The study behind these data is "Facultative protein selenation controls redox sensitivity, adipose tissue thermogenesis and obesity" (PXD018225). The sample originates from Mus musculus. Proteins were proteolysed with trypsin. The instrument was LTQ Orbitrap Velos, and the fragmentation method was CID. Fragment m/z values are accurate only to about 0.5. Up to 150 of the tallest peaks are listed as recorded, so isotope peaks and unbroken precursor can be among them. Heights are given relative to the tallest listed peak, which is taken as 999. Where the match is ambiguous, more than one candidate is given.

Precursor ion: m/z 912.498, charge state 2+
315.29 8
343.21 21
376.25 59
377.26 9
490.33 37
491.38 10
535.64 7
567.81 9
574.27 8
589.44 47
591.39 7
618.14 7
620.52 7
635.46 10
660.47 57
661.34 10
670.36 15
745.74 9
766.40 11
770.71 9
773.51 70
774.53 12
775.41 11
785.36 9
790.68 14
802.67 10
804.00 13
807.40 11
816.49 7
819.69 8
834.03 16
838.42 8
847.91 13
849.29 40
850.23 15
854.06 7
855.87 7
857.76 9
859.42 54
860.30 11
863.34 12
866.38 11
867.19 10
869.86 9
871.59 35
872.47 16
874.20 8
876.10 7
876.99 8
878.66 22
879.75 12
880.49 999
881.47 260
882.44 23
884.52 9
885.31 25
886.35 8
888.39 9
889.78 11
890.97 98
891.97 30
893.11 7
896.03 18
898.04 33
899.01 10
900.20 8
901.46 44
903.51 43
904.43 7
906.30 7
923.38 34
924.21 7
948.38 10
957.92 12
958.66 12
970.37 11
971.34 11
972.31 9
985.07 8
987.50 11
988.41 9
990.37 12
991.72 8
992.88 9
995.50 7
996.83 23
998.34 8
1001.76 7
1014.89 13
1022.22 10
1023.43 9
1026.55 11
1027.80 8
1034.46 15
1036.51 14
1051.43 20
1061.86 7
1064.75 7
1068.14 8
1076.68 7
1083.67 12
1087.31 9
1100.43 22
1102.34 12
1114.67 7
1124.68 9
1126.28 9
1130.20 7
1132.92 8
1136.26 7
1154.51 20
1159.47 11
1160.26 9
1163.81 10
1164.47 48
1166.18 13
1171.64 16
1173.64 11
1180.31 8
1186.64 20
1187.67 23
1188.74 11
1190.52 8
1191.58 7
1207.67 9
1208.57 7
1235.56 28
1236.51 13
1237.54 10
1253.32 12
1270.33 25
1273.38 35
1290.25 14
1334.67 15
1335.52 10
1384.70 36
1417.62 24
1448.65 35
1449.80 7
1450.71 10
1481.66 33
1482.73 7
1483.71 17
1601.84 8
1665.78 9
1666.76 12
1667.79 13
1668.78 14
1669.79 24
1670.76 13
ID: (+229.16)-LFVALQGC(+125.05)M(+15.99)DK(+229.16) - 99%
Mods: a TMT 6/10/11-plex tag on the N-terminus, N-ethylmaleimide on C8, oxidation on M9 and a TMT 6/10/11-plex tag on K11
Chemical formula: C76[13C]8H136N16[15N]2O22S2
Calculated monoisotopic mass: 1822.9727 Da
Explained intensity: 20%
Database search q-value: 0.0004
Protein match: Very long-chain specific acyl-CoA dehydrogenase, mitochondrial (Acadvl, P50544)
Organism: Mus musculus
Measured neutral mass: 1822.981 Da
Order not shown by the fragments: G7-C8, M9-D10
Interpreted peaks:
y1	376.25
y5	923.38
y6	1051.43
y7	1164.47
y8	1235.56
y10	1481.66
b1	343.21
b2	490.33
b3	589.44
b4	660.47
b5	773.51
b6	901.46
b8	1186.64
b10	1448.65
y4-NH3	849.29
parent-H2O++	903.51
y1 iso1	377.26
b2 iso1	491.38
b4 iso1	661.34
b5 iso1	774.53
y4-NH3 iso1	850.23
y5 iso1	924.21
y8 iso1	1236.51
b10 iso1	1449.80
y10 iso1	1482.73